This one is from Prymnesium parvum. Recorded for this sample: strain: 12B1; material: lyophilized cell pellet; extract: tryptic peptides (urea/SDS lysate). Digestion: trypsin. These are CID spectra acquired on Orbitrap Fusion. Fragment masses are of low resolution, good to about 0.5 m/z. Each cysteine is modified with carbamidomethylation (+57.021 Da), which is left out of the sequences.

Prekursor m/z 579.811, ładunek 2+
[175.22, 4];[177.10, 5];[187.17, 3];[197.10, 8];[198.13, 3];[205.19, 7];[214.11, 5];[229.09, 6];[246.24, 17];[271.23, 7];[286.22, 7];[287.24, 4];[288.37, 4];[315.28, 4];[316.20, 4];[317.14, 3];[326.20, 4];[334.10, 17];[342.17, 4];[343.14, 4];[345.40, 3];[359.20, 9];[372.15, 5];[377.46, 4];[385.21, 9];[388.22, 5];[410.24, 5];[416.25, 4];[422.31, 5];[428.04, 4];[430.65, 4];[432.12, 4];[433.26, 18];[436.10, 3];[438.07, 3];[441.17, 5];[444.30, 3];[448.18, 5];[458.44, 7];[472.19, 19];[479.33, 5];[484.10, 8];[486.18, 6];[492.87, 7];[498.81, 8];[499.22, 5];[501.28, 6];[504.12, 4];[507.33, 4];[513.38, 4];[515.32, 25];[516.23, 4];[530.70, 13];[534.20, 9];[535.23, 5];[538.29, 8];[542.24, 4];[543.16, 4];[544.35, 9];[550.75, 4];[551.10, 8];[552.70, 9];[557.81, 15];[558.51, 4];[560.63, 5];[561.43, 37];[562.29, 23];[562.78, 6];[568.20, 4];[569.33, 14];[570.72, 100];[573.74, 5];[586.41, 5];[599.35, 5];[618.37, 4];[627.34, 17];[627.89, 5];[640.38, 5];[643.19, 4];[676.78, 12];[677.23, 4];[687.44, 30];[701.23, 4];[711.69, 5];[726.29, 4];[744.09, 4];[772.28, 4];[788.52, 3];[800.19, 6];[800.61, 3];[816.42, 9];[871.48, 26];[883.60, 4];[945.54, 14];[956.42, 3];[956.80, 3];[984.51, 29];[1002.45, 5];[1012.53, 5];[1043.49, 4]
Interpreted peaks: 175.22 is y1, 197.10 is b2-NH3, 214.11 is b2, 315.28 is a3, 326.20 is b3-NH3, 359.20 is y3, 444.30 is a4, 458.44 is y4, 472.19 is b4, 569.33 is y5-NH3, 570.72 is parent-H2O^2, 586.41 is y5, 687.44 is y6, 701.23 is b6, 816.42 is y7, 871.48 is b8, 945.54 is y8, 984.51 is b9
Potential peptides:
  GREETQVAIR | 0.99
Modifications: none
Calculated monoisotopic mass: 1157.6153 Da
Explained intensity: 35%